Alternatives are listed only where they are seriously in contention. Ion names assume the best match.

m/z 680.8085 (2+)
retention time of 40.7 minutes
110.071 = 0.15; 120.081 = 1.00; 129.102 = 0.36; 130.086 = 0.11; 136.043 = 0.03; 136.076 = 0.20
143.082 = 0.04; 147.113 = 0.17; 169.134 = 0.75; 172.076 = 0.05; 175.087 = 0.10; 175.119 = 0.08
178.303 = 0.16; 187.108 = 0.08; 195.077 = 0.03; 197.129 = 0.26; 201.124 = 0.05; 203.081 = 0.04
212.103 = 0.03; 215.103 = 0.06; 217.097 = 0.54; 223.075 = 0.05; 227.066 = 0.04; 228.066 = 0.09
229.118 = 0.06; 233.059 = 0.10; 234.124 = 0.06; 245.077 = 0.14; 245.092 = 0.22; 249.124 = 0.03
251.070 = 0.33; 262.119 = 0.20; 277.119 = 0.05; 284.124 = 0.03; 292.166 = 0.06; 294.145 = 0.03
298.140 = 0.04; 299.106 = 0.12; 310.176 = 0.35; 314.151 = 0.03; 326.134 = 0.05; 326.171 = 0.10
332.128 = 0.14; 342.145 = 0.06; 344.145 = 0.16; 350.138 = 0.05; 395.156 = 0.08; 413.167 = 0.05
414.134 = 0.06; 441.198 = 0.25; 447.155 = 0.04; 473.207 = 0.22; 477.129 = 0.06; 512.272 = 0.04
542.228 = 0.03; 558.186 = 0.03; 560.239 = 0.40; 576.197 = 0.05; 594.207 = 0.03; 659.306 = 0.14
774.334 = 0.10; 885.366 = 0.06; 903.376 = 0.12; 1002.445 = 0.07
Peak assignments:
F immonium 120.081
y1-H2O+ 129.102
y1-NH3+ 130.086
Y immonium 136.076
y1+ 147.113
internal PV-CO 169.134
internal VS 187.108
internal PV 197.129
internal VE-CO 201.124
internal NP 212.103
internal DV 215.103
internal SM[+31.9898]-CO 223.075
internal ED-H2O 227.066
internal VE 229.118
internal SM[+31.9898]-H2O 233.059
a2+ 234.124
internal ED 245.077
b2-NH3+ 245.092
internal SM[+31.9898] 251.070
b2+ 262.119
y2-H2O+ 292.166
y2+ 310.176
internal VED-H2O 326.134
internal PVE 326.171
internal VSM[+31.9898]-H2O 332.128
b3-NH3+ 342.145
internal VED 344.145
internal VSM[+31.9898] 350.138
internal SM[+31.9898]Y 414.134
internal PVED 441.198
y3+ 473.207
y4-H2O+ 542.228
y4+ 560.239
y5+ 659.306
y6+ 774.334
y7-H2O+ 885.366
y7+ 903.376
y8+ 1002.445
First choice: FNPVEDVSM[+31.9898]YK, probability 90%
Mods: dioxidation on M9 | Formula: C60H89N13O21S | Explained intensity: 77% | Bonds covered: 9 of 10 | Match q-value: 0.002 | Organism: Scylla paramamosain

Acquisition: The origin of the sample is Scylla paramamosain. Digested with trypsin. Tandem mass spectra were obtained on Orbitrap Fusion Lumos by means of HCD fragmentation.